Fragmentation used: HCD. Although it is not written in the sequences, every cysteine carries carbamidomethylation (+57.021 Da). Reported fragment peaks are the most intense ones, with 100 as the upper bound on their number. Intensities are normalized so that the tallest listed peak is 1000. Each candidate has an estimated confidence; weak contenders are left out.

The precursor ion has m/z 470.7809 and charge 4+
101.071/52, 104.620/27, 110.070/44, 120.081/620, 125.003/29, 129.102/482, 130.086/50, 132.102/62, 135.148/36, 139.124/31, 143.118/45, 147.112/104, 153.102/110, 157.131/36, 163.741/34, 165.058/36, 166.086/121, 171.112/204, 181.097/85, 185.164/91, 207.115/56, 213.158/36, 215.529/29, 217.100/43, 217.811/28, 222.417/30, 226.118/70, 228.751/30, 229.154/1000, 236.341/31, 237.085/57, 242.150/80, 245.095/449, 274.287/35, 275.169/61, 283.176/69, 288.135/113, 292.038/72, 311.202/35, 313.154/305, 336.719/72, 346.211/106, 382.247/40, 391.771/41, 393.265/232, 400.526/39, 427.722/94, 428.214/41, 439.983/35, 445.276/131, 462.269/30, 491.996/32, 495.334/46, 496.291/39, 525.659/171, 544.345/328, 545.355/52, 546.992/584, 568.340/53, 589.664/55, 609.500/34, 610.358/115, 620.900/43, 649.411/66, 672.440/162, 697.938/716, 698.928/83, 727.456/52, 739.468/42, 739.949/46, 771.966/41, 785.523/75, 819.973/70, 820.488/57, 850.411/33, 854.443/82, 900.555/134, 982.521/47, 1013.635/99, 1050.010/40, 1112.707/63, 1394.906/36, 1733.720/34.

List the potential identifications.
IGAPM(ox)PGKVIDIKVVAGAK - 0.99

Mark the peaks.
147.112 -> y1, 275.169 -> y3, 346.211 -> y4, 445.276 -> y5, 544.345 -> y6, 672.440 -> y7, 336.719 -> y7++, 785.523 -> y8, 393.265 -> y8++, 900.555 -> y9, 1013.635 -> y10, 1112.707 -> y11, 620.900 -> y12++, 649.411 -> y13++, 697.938 -> y14++, 819.973 -> y16++, 546.992 -> y16+++, 171.112 -> b2, 242.150 -> b3, 129.102 -> y1-H2O, 130.086 -> y1-NH3, 153.102 -> b2-H2O, 143.118 -> a2, 226.118 -> internal GAP, 283.176 -> internal PGK, 382.247 -> internal PGKV, 610.358 -> internal PGKVID

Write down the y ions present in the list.
y1, y3, y4, y5, y6, y7, y8, y9, y10, y11, y12, y13, y14 and y16.

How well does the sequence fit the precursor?
Since the calculated m/z is 470.7814, the error works out to -1.1 ppm.

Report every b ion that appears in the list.
b2 and b3.

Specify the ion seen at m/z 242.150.
At m/z 242.150 the ion is b3, which denotes the first 3 residues (IGA), charge 1+.